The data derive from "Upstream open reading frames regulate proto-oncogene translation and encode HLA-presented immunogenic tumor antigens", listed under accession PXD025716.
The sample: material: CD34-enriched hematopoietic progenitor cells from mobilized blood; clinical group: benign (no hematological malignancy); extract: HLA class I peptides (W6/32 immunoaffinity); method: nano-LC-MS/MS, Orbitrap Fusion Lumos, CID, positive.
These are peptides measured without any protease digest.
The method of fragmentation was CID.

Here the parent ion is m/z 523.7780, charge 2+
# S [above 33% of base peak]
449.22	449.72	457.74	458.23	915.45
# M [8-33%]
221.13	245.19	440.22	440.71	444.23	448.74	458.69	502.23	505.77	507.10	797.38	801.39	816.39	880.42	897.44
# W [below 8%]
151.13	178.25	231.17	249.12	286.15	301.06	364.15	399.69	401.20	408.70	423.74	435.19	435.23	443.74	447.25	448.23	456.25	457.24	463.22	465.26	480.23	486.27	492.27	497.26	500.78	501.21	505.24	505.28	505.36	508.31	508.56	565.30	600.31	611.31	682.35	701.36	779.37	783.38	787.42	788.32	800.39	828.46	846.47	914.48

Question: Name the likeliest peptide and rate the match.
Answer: ERSLNTDVL 99%

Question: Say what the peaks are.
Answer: 231.17: y2; 286.15: b2; 399.69: b7-H2O²⁺; 408.70: b7²⁺; 447.25: y4; 449.22: b8-H2O²⁺; 449.72: b8-NH3²⁺; 458.23: b8²⁺; 486.27: b4; 600.31: b5; 701.36: b6; 816.39: b7; 897.44: b8-H2O; 915.45: b8
Another precursor seems to contribute: TFDASRTTF (2+), giving 249.12: b2; 364.15: b3; 435.19: b4; 611.31: y5; 682.35: y6; 779.37: b7; 797.38: y7; 880.42: b8